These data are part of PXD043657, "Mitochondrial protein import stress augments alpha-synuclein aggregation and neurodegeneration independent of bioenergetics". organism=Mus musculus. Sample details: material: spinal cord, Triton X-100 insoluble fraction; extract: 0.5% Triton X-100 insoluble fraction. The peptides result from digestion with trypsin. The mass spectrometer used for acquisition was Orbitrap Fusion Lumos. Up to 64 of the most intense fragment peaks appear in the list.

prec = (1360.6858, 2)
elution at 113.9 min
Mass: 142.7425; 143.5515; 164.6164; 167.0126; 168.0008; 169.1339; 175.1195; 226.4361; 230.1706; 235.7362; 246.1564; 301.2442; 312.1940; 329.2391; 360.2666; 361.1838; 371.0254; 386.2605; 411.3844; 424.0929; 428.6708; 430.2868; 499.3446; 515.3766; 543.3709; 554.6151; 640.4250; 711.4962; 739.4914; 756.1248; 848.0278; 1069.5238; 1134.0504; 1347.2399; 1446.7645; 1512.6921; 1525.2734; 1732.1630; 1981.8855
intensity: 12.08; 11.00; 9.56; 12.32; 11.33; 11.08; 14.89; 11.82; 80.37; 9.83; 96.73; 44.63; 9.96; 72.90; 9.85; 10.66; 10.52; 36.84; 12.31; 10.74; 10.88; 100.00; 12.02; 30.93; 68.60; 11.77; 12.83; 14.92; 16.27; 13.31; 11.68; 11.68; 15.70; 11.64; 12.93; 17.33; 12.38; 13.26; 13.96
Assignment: [+229.1629]-VTLPVPDQEGQEEFYVLGEDAR
Certainty: probable, 90%
Lower-ranked matches: nothing close
Mods: a TMT 6/10/11-plex tag on the N-terminus; Monoisotopic mass: 2719.3544 Da; Error: +1.0 ppm; Share of listed intensity explained: 68%; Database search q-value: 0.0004; Protein's organism: Mus musculus; Residues whose order the peaks leave open: P6-E9, G10-E13, F14-E19
Interpreted peaks:
m/z 175.1195: y1
m/z 230.1706: intact tag
m/z 246.1564: y2
m/z 301.2442: a1
m/z 312.1940: int. TLP
m/z 329.2391: b1
m/z 361.1838: y3
m/z 430.2868: b2
m/z 515.3766: a3
m/z 543.3709: b3
m/z 640.4250: b4
m/z 711.4962: a5
m/z 739.4914: b5
m/z 1069.5238: y9
m/z 1512.6921: y13
m/z 1981.8855: y17